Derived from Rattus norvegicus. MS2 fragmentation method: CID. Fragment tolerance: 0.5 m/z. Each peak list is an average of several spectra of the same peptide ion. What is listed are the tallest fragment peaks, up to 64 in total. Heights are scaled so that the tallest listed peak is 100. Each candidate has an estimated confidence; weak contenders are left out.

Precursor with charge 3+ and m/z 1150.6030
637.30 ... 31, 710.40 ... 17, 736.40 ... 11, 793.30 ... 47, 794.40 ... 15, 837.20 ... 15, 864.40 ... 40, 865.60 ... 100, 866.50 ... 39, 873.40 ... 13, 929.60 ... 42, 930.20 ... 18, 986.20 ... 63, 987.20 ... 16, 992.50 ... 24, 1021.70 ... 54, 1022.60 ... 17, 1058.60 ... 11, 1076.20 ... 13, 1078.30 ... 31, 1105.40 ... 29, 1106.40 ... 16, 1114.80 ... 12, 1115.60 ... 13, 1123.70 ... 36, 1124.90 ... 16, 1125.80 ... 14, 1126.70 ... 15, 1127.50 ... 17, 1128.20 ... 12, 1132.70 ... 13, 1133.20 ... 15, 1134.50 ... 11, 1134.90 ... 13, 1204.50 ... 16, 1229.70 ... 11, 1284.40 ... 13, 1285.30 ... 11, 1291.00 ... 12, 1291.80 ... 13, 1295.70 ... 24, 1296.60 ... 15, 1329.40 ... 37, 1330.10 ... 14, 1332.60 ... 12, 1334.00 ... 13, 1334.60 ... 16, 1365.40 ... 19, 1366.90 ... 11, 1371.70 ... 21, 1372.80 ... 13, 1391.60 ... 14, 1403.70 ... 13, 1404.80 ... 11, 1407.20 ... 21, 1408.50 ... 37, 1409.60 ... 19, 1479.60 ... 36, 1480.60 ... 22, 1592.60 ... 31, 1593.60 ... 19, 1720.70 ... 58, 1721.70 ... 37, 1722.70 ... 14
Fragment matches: 637.30 [y5], 736.40 [y6 +V], 793.30 [y7 +G], 864.40 [y8 +A], 992.50 [y9 +Q], 1105.40 [y10 +L], 1204.50 [y11 +V], 1332.60 [y12 +Q], 1403.70 [y13 +A], 865.60 [y17^2], 929.60 [y18^2 +Q], 986.20 [y19^2 +L], 1021.70 [y20^2 +A], 1078.30 [y21^2 +L], 1134.90 [y22^2 +L], 1334.60 [y26^2], 1295.70 [b13], 1408.50 [b14 +L], 1479.60 [b15 +A], 1592.60 [b16 +L], 1720.70 [b17 +Q], 1123.70 [b23^2], 1229.70 [b25^2 +VL], 1329.40 [b27^2 +QA], 1407.20 [b29^2 +GV], 1391.60 [b14-17], 1114.80 [b23-18^2], 794.40 [y7 M+1], 1106.40 [y10 M+1], 1296.60 [b13 M+1], 1404.80 [y13 M+1], 1409.60 [b14 M+1], 1480.60 [b15 M+1], 1593.60 [b16 M+1], 1721.70 [b17 M+1]
ID: GLDVGLEVVDNALLALQGPTAAQVLQAGVTDDMR
Chance of being right: 0.99
Other possibilities: none
PTMs: none; Molecular formula: C148H249N41O51S; Calculated monoisotopic mass: 3448.7872 Da; Bonds covered: 16 of 33